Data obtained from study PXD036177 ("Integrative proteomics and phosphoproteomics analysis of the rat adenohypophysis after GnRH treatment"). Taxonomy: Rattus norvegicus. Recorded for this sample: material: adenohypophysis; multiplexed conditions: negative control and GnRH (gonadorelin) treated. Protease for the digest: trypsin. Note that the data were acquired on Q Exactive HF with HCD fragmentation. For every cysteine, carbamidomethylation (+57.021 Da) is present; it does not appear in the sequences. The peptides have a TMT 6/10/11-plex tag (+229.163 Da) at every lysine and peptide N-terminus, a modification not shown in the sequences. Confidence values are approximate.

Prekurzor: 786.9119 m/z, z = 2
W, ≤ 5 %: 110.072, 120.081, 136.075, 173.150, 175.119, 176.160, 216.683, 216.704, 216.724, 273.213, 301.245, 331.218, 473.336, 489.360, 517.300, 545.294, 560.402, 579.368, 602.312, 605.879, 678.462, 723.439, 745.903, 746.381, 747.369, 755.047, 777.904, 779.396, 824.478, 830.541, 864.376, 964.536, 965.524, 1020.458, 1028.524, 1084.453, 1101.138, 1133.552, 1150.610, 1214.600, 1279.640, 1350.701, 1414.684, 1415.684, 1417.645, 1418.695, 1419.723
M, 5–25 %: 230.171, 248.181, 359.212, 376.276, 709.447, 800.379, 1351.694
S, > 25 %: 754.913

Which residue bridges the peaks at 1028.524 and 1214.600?
Subtraction gives 186.076, which matches the residue mass of tryptophan (W) (186.079).

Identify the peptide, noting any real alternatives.
- EWGM(ox)DGYIK (99%)

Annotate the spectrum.
376.276 = y1, 489.360 = y2, 709.447 = y4, 824.478 = y5, 1028.524 = y7, 1214.600 = y8, 359.212 = b1, 545.294 = b2, 602.312 = b3, 864.376 = b5, 1084.453 = b7, 964.536 = y7-64, 1150.610 = y8-64, 800.379 = b5-64, 1020.458 = b7-64, 1133.552 = b8-64, 331.218 = a1, 517.300 = a2, 754.913 = precursor-64^2, 777.904 = precursor-18^2, 136.075 = immonium Y, 230.171 = whole tag

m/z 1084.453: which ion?
m/z 1084.453 represents b7, namely the first 7 residues (EWGMDGY), charge 1+.

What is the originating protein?
Procathepsin L (Ctsl, P07154), residues 305 to 313.

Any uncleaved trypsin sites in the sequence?
Zero missed sites.